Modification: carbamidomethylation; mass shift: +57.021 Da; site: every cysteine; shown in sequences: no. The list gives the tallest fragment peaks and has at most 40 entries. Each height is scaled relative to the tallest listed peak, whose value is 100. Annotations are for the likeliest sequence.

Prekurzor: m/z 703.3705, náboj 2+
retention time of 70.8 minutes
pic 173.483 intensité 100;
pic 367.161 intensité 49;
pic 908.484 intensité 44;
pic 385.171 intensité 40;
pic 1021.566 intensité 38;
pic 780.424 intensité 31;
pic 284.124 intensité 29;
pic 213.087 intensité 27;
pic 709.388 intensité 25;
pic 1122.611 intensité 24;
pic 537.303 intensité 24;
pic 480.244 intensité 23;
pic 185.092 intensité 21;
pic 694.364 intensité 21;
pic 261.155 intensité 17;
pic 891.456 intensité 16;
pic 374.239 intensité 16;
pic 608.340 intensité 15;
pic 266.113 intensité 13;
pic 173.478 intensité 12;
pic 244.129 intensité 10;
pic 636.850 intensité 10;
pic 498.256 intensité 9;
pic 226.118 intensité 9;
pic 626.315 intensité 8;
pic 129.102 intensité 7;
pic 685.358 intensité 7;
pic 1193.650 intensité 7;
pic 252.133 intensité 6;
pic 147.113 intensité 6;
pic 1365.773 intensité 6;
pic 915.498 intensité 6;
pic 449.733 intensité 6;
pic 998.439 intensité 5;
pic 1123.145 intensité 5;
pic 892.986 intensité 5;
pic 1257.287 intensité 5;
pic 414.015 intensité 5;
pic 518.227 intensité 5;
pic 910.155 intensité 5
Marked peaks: y1 +K (147.113) | y2 +N (261.155) | y3 +L (374.239) | y4 +Y (537.303) | y5 +A (608.340) | y6 +T (709.388) | y7 +A (780.424) | y8 +Q (908.484) | y9 +L (1021.566) | y10 +T (1122.611) | y11 +A (1193.650) | b2 +DP (213.087) | b3 +A (284.124) | b4 +T (385.171) | b5 +L (498.256) | b6 +Q (626.315) | y1-H2O (129.102) | y2-NH3 (244.129) | y8-NH3 (891.456) | y12-H2O++ (636.850) | b3-H2O (266.113) | b4-H2O (367.161) | b5-H2O (480.244) | a2 (185.092) | precursor-H2O++ (694.364)
Plausible peptides:
* DPATLQATAYLNK - firm, 99%
Mods: none | Intensity explained: 74% | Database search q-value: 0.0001 | Measured neutral mass: 1404.726 Da

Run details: The biological source of the sample is Chlamydomonas reinhardtii. Experimental condition: material: soluble secretome of mating gametes; extract: SDS-PAGE gel slice, tryptic digest. Digestion enzyme: trypsin. Mass spectrometer Orbitrap Fusion, fragmentation HCD.